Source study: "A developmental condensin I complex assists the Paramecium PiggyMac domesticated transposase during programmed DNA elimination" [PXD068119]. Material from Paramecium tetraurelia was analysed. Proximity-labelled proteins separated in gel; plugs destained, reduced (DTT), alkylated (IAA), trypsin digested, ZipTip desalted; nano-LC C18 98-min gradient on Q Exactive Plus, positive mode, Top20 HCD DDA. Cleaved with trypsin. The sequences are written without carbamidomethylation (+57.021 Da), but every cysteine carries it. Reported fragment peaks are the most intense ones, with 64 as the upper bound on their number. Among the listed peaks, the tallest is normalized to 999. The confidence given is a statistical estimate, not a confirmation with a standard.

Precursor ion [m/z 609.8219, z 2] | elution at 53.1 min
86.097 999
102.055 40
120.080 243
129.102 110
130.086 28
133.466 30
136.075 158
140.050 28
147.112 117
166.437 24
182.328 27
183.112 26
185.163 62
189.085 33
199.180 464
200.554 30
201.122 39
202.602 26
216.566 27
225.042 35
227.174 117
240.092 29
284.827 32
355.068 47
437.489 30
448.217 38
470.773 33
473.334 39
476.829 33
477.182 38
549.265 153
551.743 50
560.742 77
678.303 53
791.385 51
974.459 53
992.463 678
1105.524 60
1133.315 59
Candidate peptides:
  ILSNLETWDK (prob. 99%)
Modified residues: none
Elemental formula: C55H87N13O18
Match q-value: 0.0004
Neutral mass: 1217.629 Da
Peaks accounted for:
y1 147.112
y3 448.217
y4 549.265
y5 678.303
y6 791.385
y8 992.463
b2 227.174
y1-H2O 129.102
y1-NH3 130.086
y8-H2O 974.459
a2 199.180
int LS-H2O 183.112
int LS 201.122
immonium L/I 86.097
immonium E 102.055